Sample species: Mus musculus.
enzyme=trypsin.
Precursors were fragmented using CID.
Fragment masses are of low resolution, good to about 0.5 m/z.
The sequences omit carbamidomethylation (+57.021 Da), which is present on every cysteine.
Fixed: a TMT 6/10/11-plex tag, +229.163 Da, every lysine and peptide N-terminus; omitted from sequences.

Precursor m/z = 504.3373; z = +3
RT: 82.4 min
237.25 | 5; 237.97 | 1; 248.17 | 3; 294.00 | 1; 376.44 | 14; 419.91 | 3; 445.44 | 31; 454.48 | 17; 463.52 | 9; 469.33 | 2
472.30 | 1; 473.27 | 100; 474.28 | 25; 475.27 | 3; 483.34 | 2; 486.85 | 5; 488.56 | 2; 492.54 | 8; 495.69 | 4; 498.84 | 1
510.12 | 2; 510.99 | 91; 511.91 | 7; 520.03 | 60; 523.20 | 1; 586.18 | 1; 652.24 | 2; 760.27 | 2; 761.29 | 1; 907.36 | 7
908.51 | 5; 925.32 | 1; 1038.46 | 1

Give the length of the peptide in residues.
The peptide has 10 residues.

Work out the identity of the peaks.
237.25 (y(2)^2), 376.44 (b(5)^2), 419.91 (b(6)^2), 454.48 (b(7)-18^2), 463.52 (b(7)^2), 473.27 (y(2)), 474.28 (y(2)+i), 510.99 (b(8)-18^2), 520.03 (b(8)^2), 907.36 (b(7)-18), 908.51 (b(7)-18+i)

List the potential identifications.
LLPVVSSLPK
Confidence: 0.99

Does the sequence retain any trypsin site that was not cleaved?
There are none.

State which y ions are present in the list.
y2.